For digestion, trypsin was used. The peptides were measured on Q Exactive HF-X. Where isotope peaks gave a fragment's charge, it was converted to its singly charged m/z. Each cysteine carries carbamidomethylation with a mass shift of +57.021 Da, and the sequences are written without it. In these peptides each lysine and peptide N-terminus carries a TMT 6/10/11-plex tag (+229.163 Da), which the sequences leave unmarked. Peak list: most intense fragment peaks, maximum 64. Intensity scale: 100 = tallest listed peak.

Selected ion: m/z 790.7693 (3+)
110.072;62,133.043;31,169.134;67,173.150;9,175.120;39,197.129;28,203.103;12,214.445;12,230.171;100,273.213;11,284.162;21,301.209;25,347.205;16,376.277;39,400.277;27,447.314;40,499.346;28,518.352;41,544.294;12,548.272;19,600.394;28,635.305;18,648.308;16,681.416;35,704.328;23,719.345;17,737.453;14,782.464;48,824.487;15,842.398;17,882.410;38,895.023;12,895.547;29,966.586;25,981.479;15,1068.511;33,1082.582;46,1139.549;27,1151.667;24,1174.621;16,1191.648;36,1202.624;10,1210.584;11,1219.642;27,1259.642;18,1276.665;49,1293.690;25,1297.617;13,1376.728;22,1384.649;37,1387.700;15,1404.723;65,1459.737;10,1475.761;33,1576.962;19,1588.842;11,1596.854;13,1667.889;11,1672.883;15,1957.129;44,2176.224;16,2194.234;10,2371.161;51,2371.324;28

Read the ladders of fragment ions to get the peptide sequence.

Taking the precursor at m/z 790.7693 with its charge of 3+, we get a neutral mass of 2369.286 Da.

Take water plus a proton (19.018) as the start and read the y series from the C-terminus:
y1 376.277: +357.259 = K(+229.16)
y2 447.314: +71.037 = A
y3 518.352: +71.038 = A
y4 681.416: +163.064 = Y
y5 782.464: +101.048 = T
y6 895.547: +113.083 = L/I
y7 966.586: +71.039 = A
y9 1151.667: +185.081 = a gap that may be A + N, or G + Q (this step gives no order)
Spacing between the final y ion and MH+: 1218.63 = a stretch of undetermined residues

From a start of one proton (1.007), the b ions read from the N-terminal end:
b1 301.209: +300.202 = A with the terminal +229.16
b2 400.277: +99.068 = V
b3 499.346: +99.069 = V
b4 600.394: +101.048 = T
b5 737.453: +137.059 = H
b6 824.487: +87.034 = S
b(n) 1082.582: +258.095 = possibly E + E
b(n) 1219.642: +137.060 = H
b(n) 1276.665: +57.023 = G
b(n) 1404.723: +128.058 = Q
b(n) 1475.761: +71.038 = A
b(n) 1588.842: +113.081 = L/I

Result: AVVTHS<gap 258.095>HGQALTYAAK, incomplete where a mass is shown. Mass does not tell L from I, so L stands for either.

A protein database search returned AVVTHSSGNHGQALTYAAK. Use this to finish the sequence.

258.095 = SGN (calculated 258.096)
Peptide mass: 2369.286 Da (calculated).

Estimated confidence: confident
Identified fragments:
- Imm-H, 110.072
- intact tag, 230.171
- a1, 273.213
- b1, 301.209
- y1, 376.277
- b2, 400.277
- y2, 447.314
- b3, 499.346
- y3, 518.352
- b4, 600.394
- y4, 681.416
- b5, 737.453
- y5, 782.464
- b6, 824.487
- y6, 895.547
- y7, 966.586
- b9, 1082.582
- y9, 1151.667
- a10, 1191.648
- b10-NH3, 1202.624
- b10, 1219.642
- b11-NH3, 1259.642
- b11, 1276.665
- a12, 1376.728
- b12-NH3, 1387.700
- b12, 1404.723
- b13, 1475.761
- b14, 1588.842